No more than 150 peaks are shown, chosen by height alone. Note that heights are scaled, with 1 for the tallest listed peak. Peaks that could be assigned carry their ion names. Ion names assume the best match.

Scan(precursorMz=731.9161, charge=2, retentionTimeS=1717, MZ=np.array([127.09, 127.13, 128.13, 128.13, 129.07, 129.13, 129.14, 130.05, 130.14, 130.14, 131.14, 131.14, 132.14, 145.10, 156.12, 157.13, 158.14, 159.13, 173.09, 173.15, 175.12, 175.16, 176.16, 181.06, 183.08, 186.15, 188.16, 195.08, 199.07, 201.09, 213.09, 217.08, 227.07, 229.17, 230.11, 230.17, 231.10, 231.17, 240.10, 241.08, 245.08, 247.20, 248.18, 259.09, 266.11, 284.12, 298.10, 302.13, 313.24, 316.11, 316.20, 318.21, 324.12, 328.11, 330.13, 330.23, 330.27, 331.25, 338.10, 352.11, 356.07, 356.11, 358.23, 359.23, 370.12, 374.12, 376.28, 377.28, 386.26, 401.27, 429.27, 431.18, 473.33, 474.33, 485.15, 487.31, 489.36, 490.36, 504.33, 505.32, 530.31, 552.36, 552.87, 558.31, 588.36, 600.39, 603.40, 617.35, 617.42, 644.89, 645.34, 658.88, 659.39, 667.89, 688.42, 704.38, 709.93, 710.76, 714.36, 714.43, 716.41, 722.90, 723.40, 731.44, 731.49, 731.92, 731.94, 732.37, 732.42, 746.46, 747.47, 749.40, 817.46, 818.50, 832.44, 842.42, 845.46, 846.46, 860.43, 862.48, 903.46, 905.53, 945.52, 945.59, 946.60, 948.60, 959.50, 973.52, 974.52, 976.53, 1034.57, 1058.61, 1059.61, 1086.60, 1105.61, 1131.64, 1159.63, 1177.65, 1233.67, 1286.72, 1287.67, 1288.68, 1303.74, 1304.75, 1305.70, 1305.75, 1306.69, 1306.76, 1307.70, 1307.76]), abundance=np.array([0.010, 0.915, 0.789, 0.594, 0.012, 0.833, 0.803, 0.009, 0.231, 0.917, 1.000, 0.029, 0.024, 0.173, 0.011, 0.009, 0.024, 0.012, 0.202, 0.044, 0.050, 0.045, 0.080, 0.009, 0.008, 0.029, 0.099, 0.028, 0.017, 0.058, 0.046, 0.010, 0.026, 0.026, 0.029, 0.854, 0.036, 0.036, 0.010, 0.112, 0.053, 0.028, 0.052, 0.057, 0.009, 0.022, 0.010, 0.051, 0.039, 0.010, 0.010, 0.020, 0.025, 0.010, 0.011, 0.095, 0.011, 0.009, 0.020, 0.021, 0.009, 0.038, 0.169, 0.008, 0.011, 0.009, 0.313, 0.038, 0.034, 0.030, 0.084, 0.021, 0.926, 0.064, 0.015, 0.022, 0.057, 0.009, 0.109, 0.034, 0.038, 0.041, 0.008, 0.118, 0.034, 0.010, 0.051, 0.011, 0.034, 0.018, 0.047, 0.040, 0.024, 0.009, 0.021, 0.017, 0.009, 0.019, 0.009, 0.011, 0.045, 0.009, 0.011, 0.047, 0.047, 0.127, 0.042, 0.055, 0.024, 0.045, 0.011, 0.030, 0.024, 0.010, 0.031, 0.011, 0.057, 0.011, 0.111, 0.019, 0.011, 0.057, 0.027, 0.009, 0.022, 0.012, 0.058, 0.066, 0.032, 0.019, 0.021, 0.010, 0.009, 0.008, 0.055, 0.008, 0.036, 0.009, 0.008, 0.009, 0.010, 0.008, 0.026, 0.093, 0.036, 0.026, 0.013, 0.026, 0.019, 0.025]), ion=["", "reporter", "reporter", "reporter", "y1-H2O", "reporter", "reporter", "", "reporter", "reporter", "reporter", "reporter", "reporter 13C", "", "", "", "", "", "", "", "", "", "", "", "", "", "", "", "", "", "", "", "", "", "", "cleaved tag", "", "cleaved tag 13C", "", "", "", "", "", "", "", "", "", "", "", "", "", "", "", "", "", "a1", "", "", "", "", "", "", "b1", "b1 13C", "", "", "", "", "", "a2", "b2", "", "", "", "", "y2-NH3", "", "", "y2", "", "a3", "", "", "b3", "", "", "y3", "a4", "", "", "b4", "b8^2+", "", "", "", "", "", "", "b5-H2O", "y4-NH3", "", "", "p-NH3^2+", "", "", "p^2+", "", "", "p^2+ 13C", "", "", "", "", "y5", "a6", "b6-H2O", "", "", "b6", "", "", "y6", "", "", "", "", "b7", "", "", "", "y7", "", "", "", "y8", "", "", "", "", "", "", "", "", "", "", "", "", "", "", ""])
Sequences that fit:
1. (+229.16)-QAESSQVK(+229.16)Q	99%
Formula: C56[13C]8H109N15[15N]2O21
Calculated monoisotopic mass: 1461.8193 Da
Error: -1.1 ppm
Matched intensity: 65%
Backbone bonds with an ion: 7 of 8
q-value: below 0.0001
Organism: Mus musculus

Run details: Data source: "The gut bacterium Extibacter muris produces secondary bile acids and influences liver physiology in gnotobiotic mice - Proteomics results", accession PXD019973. Sample organism: Mus musculus. Conditions of this sample: material: liver. enzyme=trypsin. The mass spectrometer used for acquisition was Q Exactive HF.